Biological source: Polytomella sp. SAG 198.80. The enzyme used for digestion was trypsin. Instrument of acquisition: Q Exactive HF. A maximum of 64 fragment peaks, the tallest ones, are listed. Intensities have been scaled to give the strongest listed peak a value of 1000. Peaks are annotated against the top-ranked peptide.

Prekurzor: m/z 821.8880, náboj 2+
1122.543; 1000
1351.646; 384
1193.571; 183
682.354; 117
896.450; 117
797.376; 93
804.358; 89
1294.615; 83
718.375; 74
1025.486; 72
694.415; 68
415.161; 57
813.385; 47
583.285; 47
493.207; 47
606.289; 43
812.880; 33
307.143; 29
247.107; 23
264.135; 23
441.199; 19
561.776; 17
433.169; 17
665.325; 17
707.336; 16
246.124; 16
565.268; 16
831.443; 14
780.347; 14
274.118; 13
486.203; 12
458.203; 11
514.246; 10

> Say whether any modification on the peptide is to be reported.
The answer is no.

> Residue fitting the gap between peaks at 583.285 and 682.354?
The distance between the peaks is 99.069, which fits the residue mass of valine (V), 99.068.

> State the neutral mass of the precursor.
The calculation (m/z − 1.00728) × 2 returns 1641.761 Da.

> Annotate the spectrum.
y5 583.285; y6 +V 682.354; y7 +D 797.376; y8 +V 896.450; y9 +E 1025.486; y10 +P 1122.543; y10^2 561.776; y11 +A 1193.571; y12 +T 1294.615; y13 +G 1351.646; y5-H2O 565.268; y6-NH3 665.325; y7-NH3 780.347; b2-H2O 274.118; b4-NH3 433.169; a2 264.135; parent-H2O^2 812.880; parent-NH3^2 813.385; internal PEVD 441.199

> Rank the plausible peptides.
{"QYGTAPEVDVYGSTR": "confident, 99%"}

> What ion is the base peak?
The identity of the m/z 1122.543 peak is y10: the last 10 residues (PEVDVYGSTR), charge 1+.

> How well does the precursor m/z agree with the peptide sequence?
We calculate m/z 821.8890, so the error is -1.2 ppm.

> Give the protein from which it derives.
Protein-serine/threonine kinase (PPAR00522_LOCUS13645, A0A7S0V6I7, Polytomella parva), residues 233 to 247.